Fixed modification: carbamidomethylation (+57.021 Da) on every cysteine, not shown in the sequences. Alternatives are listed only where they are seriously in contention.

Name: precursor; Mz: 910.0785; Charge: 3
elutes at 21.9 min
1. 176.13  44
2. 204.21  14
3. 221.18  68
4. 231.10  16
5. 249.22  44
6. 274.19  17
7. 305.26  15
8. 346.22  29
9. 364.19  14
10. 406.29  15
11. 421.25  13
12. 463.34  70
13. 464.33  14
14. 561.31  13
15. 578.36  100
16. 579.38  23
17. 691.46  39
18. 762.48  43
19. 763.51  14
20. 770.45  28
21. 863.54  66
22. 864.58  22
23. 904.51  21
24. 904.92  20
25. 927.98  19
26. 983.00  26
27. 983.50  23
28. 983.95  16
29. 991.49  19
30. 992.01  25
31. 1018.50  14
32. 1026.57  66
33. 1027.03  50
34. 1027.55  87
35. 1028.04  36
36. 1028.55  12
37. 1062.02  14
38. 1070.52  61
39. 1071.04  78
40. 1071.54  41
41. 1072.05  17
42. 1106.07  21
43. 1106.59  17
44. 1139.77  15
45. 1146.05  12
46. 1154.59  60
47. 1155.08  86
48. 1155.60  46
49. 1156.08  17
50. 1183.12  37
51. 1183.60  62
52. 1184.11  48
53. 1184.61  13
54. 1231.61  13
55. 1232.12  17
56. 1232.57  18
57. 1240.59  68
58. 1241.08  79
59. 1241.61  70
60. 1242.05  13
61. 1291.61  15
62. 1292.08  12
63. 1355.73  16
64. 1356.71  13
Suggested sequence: FTDGPASAQCNSHDTLYTALDGTTGK
Confidence in the match: 99%
Calculated monoisotopic mass: 2727.2082 Da; Mass error: +2.0 ppm; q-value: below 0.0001
Explained peaks:
204.21	y2
221.18	a2
231.10	b2-H2O
249.22	b2
305.26	y3
346.22	b3-H2O or y7^2
364.19	b3
406.29	y4
421.25	b4
463.34	y5
464.33	y5 13C
561.31	y6-NH3 or a6
578.36	y6
579.38	y6 13C
691.46	y7
762.48	y8
763.51	y8 13C
770.45	y22^3
863.54	y9
864.58	y9 13C
904.51	p-H2O^3
991.49	y18^2
1026.57	y10
1027.03	y19^2
1070.52	y20^2
1106.07	y21^2
1139.77	y11
1154.59	y22^2
1183.12	y23^2
1231.61	y24-H2O^2
1240.59	y24^2 or y12
1355.73	y13
1356.71	y13 13C

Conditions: The specimen is from Nitrosopumilus maritimus SCM1. Sample conditions: strain: SCM1; material: whole cells; medium: trace metal clean medium with 1 mM ammonia. The proteins were cleaved with trypsin. Data acquired on Orbitrap Fusion. Fragment m/z values are accurate only to about 0.5.